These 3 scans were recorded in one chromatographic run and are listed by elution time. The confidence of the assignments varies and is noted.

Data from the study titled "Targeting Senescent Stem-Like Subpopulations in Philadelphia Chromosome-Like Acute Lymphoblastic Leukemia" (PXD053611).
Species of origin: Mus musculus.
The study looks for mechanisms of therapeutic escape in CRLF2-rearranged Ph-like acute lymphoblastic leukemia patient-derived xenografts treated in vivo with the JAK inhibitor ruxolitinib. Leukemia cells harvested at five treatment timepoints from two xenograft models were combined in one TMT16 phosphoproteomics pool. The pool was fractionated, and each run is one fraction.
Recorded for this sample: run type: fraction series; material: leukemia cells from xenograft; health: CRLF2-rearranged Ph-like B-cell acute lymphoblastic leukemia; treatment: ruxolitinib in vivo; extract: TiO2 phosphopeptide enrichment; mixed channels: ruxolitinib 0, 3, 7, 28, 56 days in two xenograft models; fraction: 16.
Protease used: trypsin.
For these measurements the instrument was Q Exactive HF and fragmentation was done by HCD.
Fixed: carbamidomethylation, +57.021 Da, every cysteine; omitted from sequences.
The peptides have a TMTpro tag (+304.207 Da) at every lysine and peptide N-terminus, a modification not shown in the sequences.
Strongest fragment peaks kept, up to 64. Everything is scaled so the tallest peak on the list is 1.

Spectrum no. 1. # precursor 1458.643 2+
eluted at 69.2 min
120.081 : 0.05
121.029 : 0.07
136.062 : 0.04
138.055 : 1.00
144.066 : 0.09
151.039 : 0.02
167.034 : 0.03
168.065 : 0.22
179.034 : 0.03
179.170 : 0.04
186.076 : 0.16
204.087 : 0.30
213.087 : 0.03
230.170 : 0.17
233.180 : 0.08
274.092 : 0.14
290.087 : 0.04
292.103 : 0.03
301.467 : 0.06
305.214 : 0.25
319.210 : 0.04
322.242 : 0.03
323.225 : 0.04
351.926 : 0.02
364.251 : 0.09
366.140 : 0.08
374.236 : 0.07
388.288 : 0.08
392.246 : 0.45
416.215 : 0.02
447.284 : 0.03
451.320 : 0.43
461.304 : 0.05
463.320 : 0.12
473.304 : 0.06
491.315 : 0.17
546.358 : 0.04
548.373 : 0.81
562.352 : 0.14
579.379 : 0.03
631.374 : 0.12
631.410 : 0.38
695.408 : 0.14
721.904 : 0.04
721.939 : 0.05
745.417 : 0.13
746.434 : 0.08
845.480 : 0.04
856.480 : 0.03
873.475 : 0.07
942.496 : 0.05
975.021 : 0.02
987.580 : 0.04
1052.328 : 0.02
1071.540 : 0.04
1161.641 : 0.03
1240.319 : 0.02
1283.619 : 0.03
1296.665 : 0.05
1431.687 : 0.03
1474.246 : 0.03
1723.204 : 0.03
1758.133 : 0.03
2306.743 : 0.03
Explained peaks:
- 451.320: y(1) +K
- 548.373: y(2) +P
- 695.408: y(3) +M[+15.9949]
- 392.246: b(1) +S
- 491.315: b(2) +V
- 562.352: b(3) +A
- 631.410: y(3)-CH4SO
- 746.434: y(4)-CH4SO
- 987.580: y(6)-CH4SO
- 473.304: b(2)-H2O
- 631.374: b(4)-H3PO4
- 745.417: b(5)-H3PO4
- 873.475: b(6)-H3PO4
- 364.251: a(1)
- 463.320: a(2)
- 305.214: intact tag
Likeliest peptide: SVAS[+79.9663]NQSEMEYSS[+79.9663]LQDM[+15.9949]PK with an M+1 precursor (weak, 45%); alternatively SVAS[+79.9663]NQSEMEYS[+79.9663]SLQDM[+15.9949]PK with an M+1 precursor (very weak, 35%); alternatively SVAS[+79.9663]NQS[+79.9663]EMEYSSLQDM[+15.9949]PK with an M+1 precursor (very weak, 10%)
Neutral mass: 2915.271 Da (M+1 peak)

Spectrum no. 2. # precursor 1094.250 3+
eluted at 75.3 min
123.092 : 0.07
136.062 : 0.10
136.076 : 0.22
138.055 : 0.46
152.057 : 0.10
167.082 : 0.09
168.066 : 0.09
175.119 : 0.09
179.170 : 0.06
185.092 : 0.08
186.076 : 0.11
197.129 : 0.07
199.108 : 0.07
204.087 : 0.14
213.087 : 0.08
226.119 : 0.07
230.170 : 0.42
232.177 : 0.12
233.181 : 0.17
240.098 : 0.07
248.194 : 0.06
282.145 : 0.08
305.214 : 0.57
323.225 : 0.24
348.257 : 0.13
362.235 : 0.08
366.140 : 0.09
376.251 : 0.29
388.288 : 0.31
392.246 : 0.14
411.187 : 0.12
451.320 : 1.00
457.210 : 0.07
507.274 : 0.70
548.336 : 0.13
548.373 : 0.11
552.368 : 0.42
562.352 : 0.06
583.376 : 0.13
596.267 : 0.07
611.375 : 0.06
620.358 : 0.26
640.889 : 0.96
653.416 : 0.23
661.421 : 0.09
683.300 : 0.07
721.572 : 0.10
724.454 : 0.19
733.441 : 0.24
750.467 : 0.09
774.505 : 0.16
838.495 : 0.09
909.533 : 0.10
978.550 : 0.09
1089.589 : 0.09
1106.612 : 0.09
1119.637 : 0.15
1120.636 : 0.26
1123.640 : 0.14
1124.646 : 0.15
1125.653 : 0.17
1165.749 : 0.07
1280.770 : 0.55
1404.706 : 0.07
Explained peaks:
- 451.320: y(1) +K
- 552.368: y(2) +T
- 653.416: y(3) +T
- 724.454: y(4) +A
- 838.495: y(5) +N
- 909.533: y(6) +A
- 1404.706: y(10)
- 392.246: b(1) +S
- 507.274: b(2) +D
- 620.358: b(3) +I
- 733.441: b(4) +L
- 1165.749: b(5) +K
- 583.376: b(5)++
- 1280.770: b(6) +D
- 640.889: b(6)++
- 978.550: y(7)-H3PO4
- 1106.612: y(8)-H3PO4
- 167.082: int. PS-H2O
- 185.092: int. PS
- 213.087: int. DP
- 282.145: int. PPS
- 411.187: int. PPSE
- 548.336: int. KD
- 596.267: int. PPSEAN
- 661.421: int. LKD
- 774.505: int. DILK
- 305.214: intact tag
Likeliest peptide: SDILKDPPSEANSIQS[+79.9663]ANATTK with an M+1 precursor (strong, 90%)
Neutral mass: 3279.728 Da (M+1 peak)
Residues whose order the peaks leave open: P7-N12, S13-S16

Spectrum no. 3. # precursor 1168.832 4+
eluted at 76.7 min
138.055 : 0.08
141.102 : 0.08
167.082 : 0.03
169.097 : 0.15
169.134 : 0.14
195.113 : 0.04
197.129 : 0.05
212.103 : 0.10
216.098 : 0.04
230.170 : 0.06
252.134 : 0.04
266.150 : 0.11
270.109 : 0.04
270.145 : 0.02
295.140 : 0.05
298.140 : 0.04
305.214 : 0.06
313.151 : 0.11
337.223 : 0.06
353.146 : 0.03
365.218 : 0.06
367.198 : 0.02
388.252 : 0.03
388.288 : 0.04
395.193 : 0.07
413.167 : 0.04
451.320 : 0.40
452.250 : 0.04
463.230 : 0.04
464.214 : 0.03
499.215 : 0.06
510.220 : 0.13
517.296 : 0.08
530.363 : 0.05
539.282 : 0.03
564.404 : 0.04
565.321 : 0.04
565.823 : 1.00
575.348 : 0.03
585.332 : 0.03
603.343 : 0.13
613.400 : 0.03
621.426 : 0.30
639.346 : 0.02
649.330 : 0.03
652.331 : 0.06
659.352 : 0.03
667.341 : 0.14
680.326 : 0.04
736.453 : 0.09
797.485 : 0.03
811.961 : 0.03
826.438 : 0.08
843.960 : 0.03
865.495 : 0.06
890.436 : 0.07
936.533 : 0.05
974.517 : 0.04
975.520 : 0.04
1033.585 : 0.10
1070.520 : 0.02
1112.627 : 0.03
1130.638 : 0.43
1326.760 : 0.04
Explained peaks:
- 451.320: y(1) +K
- 564.404: y(2) +I
- 621.426: y(3) +G
- 736.453: y(4) +D
- 865.495: y(5) +E
- 936.533: y(6) +A
- 1033.585: y(7) +P
- 517.296: y(7)++
- 1130.638: y(8) +P
- 565.823: y(8)++
- 1326.760: y(10) +PV
- 452.250: b(1) +M[+15.9949]
- 539.282: b(2) +S
- 667.341: b(3) +Q
- 1112.627: y(8)-H2O
- 603.343: b(3)-CH4SO
- 649.330: b(3)-H2O
- 890.436: b(6)-H3PO4
- 639.346: a(3)
- 141.102: int. PA-CO
- 169.097: int. PA
- 169.134: int. PV-CO
- 195.113: int. PP
- 197.129: int. PV
- 212.103: int. PN
- 216.098: int. SQ
- 252.134: int. TPA-H2O
- 266.150: int. PAP
- 270.109: int. PGD
- 270.145: int. TPA
- 295.140: int. SQP-H2O
- 298.140: int. PAE
- 313.151: int. SQP
- 365.218: int. PAPV
- 367.198: int. TPAP
- 395.193: int. PPAE
- 413.167: int. PAED
- 499.215: int. PGDTQ
- 510.220: int. PPAED
- 530.363: int. PK
- 305.214: intact tag
Likeliest peptide: M[+15.9949]SQPGS[+79.9663]PS[+79.9663]PKTPTPSTPGDTQPNTPAPVPPAEDGIK with an M+2 precursor (very weak, 15%); alternatively M[+15.9949]SQPGS[+79.9663]PSPKTPTPSTPGDTQPNT[+79.9663]PAPVPPAEDGIK with an M+2 precursor (very weak, 10%); alternatively M[+15.9949]SQPGS[+79.9663]PSPKTPT[+79.9663]PSTPGDTQPNTPAPVPPAEDGIK with an M+2 precursor (very weak, 10%); alternatively M[+15.9949]SQPGS[+79.9663]PSPKT[+79.9663]PTPSTPGDTQPNTPAPVPPAEDGIK with an M+2 precursor (very weak, 10%)
Neutral mass: 4671.299 Da (M+2 peak)